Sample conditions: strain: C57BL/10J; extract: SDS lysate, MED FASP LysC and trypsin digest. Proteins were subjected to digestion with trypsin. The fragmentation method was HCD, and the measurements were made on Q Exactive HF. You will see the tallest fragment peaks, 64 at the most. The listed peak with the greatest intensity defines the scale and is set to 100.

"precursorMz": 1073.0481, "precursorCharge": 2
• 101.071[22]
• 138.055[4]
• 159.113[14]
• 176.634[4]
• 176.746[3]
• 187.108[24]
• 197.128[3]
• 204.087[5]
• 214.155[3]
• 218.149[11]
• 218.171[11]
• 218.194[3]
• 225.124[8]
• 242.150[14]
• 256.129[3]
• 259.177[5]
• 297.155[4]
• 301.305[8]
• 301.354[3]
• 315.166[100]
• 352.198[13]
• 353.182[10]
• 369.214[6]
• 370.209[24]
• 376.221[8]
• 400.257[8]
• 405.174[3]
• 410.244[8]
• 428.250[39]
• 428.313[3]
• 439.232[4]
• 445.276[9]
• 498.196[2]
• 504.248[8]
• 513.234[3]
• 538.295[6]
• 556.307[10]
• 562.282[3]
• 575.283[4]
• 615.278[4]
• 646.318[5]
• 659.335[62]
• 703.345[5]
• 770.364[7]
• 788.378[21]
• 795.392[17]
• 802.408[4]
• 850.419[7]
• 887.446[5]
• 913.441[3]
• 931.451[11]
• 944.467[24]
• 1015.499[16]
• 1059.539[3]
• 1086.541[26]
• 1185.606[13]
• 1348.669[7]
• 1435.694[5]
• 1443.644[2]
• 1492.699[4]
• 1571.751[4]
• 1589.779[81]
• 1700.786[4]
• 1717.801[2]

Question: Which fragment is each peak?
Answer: y2+ +AK 218.149 | y4+ +SA 376.221 | y6+ +GE 562.282 | y7+ +P 659.335 | y8+ +E 788.378 | y9+ +V 887.446 | y10+ +G 944.467 | y11+ +A 1015.499 | y12+ +A 1086.541 | y13+ +V 1185.606 | y14+ +Y 1348.669 | y15+ +S 1435.694 | y17+ +PG 1589.779 | y17++ 795.392 | b2+ +SV 187.108 | b3+ +Q 315.166 | b4+ +L 428.250 | b5+ +Q 556.307 | b10+ 1059.539 | y8-H2O+ 770.364 | y18-H2O++ 850.419 | b3-H2O+ 297.155 | b4-H2O+ 410.244 | b5-H2O+ 538.295 | a2+ 159.113 | a4+ 400.257 | int. QL-CO 214.155 | int. QL 242.150 | int. QLQ 370.209 | int. PGSY 405.174 | int. PGSYV 504.248 | int. PGSYVA 575.283 | Imm-Q 101.071

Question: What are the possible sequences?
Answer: SVQLQPGSYVAAGVEPGESAAK (99%)